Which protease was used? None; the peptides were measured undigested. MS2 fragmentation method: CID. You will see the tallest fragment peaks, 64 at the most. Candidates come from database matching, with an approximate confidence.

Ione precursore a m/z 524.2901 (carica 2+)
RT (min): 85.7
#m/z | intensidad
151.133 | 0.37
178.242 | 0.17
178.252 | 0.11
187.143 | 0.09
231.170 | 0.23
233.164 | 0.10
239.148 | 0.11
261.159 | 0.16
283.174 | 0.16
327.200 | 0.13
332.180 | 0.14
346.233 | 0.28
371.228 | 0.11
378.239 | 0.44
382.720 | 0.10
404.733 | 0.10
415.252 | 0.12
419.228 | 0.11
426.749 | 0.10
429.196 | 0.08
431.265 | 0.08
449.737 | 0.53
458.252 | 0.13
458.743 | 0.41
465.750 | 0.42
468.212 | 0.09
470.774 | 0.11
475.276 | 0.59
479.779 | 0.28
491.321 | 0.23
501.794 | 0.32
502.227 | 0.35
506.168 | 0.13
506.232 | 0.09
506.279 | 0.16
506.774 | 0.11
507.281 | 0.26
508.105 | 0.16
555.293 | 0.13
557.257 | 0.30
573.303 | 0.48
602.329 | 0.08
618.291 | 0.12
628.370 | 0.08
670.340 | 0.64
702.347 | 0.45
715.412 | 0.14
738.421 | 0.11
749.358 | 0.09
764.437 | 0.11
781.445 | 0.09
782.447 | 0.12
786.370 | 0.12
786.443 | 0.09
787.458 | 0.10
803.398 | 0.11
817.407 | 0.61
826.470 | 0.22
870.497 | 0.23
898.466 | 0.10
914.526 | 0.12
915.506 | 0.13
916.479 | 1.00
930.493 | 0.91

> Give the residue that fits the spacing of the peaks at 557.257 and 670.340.
The gap equals 113.083 and corresponds to leucine or isoleucine (L/I), which has a residue mass of 113.084.

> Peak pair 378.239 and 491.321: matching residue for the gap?
That is a gap of 113.082, so it matches leucine or isoleucine (L/I) (residue mass 113.084).

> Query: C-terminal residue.
V, that is, valine.

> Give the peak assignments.
y2 +LV at 231.170 | y3 +F at 378.239 | y4 +L at 491.321 | b4 at 429.196 | b5 +Q at 557.257 | b6 +L at 670.340 | b7 +F at 817.407 | b8 +L at 930.493

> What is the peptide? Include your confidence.
ALDEQLFLV (95%)
Probable co-eluting peptide: WLSSVETLL/2 at m/z 524.29, with y3 at 346.233 | y4 at 475.276 | b5 at 573.303 | b6 at 702.347 | b7 at 803.398 | b8 at 916.479